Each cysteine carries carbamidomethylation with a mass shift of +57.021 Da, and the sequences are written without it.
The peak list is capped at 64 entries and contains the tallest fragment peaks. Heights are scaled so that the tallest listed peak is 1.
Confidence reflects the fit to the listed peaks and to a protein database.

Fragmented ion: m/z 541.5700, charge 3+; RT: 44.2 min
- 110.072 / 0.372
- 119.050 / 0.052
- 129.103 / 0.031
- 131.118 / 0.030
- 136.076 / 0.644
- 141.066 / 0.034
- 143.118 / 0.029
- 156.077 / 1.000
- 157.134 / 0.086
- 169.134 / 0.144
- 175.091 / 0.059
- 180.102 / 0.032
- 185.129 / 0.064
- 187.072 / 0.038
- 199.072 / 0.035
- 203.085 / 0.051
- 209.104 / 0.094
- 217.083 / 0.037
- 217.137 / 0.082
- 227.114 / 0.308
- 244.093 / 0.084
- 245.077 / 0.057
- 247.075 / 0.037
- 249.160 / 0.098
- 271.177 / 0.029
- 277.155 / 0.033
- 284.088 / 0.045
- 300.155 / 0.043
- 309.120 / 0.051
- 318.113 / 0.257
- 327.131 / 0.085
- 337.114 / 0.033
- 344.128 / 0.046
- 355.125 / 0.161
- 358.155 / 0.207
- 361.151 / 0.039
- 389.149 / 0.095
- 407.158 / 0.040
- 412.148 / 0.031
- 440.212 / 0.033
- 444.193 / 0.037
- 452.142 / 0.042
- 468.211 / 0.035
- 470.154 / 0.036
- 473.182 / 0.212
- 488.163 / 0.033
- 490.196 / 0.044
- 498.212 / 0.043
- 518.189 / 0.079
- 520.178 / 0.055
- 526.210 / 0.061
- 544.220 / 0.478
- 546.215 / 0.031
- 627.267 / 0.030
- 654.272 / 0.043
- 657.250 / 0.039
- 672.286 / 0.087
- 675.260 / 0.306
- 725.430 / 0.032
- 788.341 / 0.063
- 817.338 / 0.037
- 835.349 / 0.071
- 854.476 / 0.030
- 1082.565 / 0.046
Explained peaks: y1 +H at 156.077; y2 +A at 227.114; y3 +M at 358.155; y4 +D at 473.182; y6 +MA at 675.260; y7 +L at 788.341; b2 +IA at 185.129; b3 +D at 300.155; b7 at 672.286; b8 +Y at 835.349; y2-H2O at 209.104; y6-H2O at 657.250; b5-H2O at 526.210; b7-H2O at 654.272; b8-H2O at 817.338; a2 at 157.134; int. MA-CO at 175.091; int. AD at 187.072; int. MA at 203.085; int. DE-CO at 217.083; int. N(+0.98)GA at 244.093; int. DE at 245.077; int. DM at 247.075; int. YL-CO at 249.160; int. YL at 277.155; int. MAD at 318.113; int. ADMA at 389.149; int. N(+0.98)GAY at 407.158; imm. H at 110.072; imm. Y at 136.076
Top hit: IADEN(+0.98)GAYLMADMAH 0.90
Elemental formula: C68H103N17O25S2; Share of listed intensity explained: 69%; Cleavages seen: 9 of 14; Species: Homo sapiens; Measured neutral mass: 1621.688 Da

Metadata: Species sampled: Homo sapiens. The peptide ions were fragmented by HCD.